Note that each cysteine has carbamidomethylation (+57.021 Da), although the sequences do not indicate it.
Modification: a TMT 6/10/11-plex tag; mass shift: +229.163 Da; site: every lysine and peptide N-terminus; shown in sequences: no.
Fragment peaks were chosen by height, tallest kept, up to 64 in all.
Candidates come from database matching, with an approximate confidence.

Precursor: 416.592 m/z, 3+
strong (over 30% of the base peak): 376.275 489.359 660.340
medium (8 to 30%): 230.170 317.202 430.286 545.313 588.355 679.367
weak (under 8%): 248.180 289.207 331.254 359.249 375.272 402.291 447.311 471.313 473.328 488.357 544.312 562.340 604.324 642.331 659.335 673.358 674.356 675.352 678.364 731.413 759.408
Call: SLDDVIK [98%]
PTMs: only the fixed ones
Chemical formula: C50[13C]8H100N10[15N]2O17
Monoisotopic mass: 1246.7538 Da
Intensity explained: 82%
Bond coverage: 6 of 6
Protein's organism: Homo sapiens
Measured neutral mass: 1246.754 Da
Order not fixed by the main ion series: none
Assigned peaks:
whole tag 230.17
a1 289.21
b1 317.20
y1-17 359.25
y1 376.28
a2 402.29
b2 430.29
y2 489.36
b3 545.31
b4-18 642.33
b4 660.34
a5 731.41
b5 759.41

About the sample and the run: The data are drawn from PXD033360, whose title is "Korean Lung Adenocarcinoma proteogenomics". organism=Homo sapiens. Sample conditions: material: lung tissue; clinical group: never-smoker lung adenocarcinoma without EGFR or ALK alteration; extract: tryptic peptides, high-pH reversed-phase fraction, global proteome; fraction: 12. Protease: trypsin. Spectra were recorded on Q Exactive using HCD fragmentation.